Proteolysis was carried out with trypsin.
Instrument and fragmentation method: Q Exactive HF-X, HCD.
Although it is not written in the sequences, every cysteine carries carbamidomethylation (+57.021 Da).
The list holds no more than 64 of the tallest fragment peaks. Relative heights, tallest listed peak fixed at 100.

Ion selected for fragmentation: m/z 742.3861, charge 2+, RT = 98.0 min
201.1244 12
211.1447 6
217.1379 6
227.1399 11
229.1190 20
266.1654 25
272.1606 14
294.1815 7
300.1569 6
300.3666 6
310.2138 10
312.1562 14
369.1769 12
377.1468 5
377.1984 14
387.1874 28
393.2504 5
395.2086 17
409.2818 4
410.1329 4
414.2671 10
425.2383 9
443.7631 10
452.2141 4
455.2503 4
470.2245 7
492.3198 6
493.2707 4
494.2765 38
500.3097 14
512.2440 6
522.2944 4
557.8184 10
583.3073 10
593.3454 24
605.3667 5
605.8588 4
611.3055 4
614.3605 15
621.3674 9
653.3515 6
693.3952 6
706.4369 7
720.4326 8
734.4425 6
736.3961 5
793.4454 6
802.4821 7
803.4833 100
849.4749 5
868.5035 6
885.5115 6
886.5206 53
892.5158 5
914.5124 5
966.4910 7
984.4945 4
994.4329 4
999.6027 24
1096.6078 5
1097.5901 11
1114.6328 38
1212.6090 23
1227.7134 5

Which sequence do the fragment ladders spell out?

Precursor record: m/z 742.3861 | charge 2+ | neutral mass 1482.758 Da.

y ions in order from the C-terminus, measured from water plus a proton (19.018):
y? 266.1654: +247.1476 = an unassigned stretch
y? 395.2086: +129.0432 = E
y? 494.2765: +99.0679 = V
y? 593.3454: +99.0689 = V
y? 706.4369: +113.0915 = L/I
y? 803.4833: +97.0464 = P
y? 984.4945: +181.0112 = T(+79.97)
y? 1097.5901: +113.0956 = L/I
y? 1212.6090: +115.0189 = D
Last y ion to whole peptide (MH+): 271.16 = an unassigned stretch

Starting from a proton (1.007), the b series reads from the N-terminus:
b? 272.1606: +271.1533 = an unassigned stretch
b? 387.1874: +115.0268 = D

Result: [271.1533 Da]DLT[Phospho]PLVVE[247.1476 Da], incomplete where a mass is shown. L stands for leucine or isoleucine, which have the same mass.

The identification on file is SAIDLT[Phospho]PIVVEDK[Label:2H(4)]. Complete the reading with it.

271.1533 = SAI (calculated 271.153)
247.1476 = DK[Label:2H(4)] (calculated 247.147)
The peptide's calculated mass is 1482.752 Da.

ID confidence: almost certain, 99%
Ions assigned: 201.1244 [ID-28 internal]; 211.1447 [PI internal]; 229.1190 [ID internal]; 266.1654 [y2]; 272.1606 [b3]; 300.1569 [AID internal]; 310.2138 [PIV internal]; 369.1769 [b4-18]; 377.1984 [y3-18]; 387.1874 [b4]; 395.2086 [y3]; 409.2818 [PIVV internal]; 410.1329 [DLT[Phospho] internal]; 443.7631 [y8-98^2+]; 494.2765 [y4]; 500.3097 [y9-98^2+]; 557.8184 [y10-98^2+]; 583.3073 [b6-98]; 593.3454 [y5]; 614.3605 [y11-98^2+]; 653.3515 [PIVVED internal]; 693.3952 [precursor-98^2+]; 706.4369 [y6]; 793.4454 [b8-98]; 803.4833 [y7]; 886.5206 [y8-98]; 892.5158 [b9-98]; 966.4910 [y8-18]; 984.4945 [y8]; 999.6027 [y9-98]; 1097.5901 [y9]; 1114.6328 [y10-98]; 1212.6090 [y10]; 1227.7134 [y11-98]